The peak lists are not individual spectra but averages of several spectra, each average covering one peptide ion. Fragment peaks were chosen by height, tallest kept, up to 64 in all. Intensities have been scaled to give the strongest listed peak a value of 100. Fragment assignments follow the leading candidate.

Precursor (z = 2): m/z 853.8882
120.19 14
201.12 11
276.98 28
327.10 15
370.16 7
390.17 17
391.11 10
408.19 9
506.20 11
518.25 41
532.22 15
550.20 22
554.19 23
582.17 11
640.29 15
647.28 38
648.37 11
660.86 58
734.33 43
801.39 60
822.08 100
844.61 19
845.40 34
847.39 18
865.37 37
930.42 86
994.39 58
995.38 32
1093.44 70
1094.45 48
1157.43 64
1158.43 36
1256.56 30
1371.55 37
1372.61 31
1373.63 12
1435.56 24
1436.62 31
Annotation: {"370.16": "b4-NH3", "518.25": "y4", "532.22": "b5-H2O", "550.20": "b5", "647.28": "y5", "648.37": "y5 13C", "660.86": "y10(2+)", "844.61": "precursor-H2O(2+)", "847.39": "y7-H2O", "865.37": "y7", "994.39": "y8", "995.38": "y8 13C", "1157.43": "y9", "1158.43": "y9 13C", "1435.56": "y11"}
Candidates:
  SAIDYYEM(+15.99)AETNKR - 99%
Modifications: oxidation on M8; Molecular formula: C72H111N19O27S; Theoretical neutral mass: 1705.7618 Da; Matched intensity: 39%; Bonds covered: 7 of 13

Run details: The sample under study is from Zea mays. Fragment ions were generated by HCD. The fragment scans are low resolution (about ±0.5 m/z).